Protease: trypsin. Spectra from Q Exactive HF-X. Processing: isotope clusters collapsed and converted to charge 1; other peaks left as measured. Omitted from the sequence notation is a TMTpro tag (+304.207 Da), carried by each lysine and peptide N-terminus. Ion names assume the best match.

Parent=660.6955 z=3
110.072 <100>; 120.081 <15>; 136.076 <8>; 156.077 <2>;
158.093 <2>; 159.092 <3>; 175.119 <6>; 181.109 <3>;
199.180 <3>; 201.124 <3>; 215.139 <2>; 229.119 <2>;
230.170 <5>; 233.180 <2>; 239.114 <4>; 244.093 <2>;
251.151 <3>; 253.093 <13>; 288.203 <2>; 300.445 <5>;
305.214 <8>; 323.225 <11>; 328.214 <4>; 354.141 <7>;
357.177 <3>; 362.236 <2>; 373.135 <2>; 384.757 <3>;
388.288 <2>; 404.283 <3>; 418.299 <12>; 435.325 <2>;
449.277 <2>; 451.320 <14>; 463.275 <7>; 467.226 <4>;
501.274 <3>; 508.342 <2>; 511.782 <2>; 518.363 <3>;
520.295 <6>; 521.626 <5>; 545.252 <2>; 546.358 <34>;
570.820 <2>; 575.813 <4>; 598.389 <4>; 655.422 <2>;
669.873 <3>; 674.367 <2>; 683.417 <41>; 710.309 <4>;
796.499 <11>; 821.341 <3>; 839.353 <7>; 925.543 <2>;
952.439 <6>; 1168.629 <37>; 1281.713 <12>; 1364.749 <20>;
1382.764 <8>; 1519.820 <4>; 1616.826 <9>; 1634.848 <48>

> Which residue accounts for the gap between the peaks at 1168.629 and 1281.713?
A residue mass of 113.084, that of leucine or isoleucine (L/I), matches the observed gap of 113.084.

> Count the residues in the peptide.
A total of 14 residues.

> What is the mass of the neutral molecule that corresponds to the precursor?
From (m/z − 1.00728) × 3 we get 1979.065 Da.

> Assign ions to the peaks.
| m/z | ion |
|---|---|
| 110.072 | Imm-H |
| 201.124 | internal-DI-CO |
| 215.139 | y2-H2O+ |
| 229.119 | internal-DI |
| 239.114 | internal-TH |
| 244.093 | internal-EN |
| 251.151 | internal-HL |
| 253.093 | internal-HD |
| 305.214 | whole tag |
| 354.141 | internal-THD |
| 357.177 | internal-LEN |
| 373.135 | internal-ENE |
| 418.299 | b1+ |
| 463.275 | b5++ |
| 467.226 | internal-LTHD |
| 511.782 | b6-NH3++ |
| 518.363 | a2+ |
| 520.295 | b6++ |
| 546.358 | b2+ |
| 575.813 | b7-H2O++ |
| 655.422 | a3+ |
| 683.417 | b3+ |
| 796.499 | b4+ |
| 925.543 | b5+ |
| 1168.629 | b7+ |
| 1281.713 | b8+ |
| 1364.749 | b9-H2O+ |
| 1382.764 | b9+ |
| 1519.820 | b10+ |
| 1616.826 | b11-H2O+ |
| 1634.848 | b11+ |

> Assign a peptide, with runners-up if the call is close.
1. LQHLENELTHDIIT, very strong

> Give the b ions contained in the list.
b1, b2, b3, b4, b5, b6, b7, b8, b9, b10 and b11.

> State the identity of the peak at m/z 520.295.
m/z 520.295 = b6++; the first 6 residues (LQHLEN), charge 2+.

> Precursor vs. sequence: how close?
Calculated m/z 660.6956 implies an error of -0.1 ppm.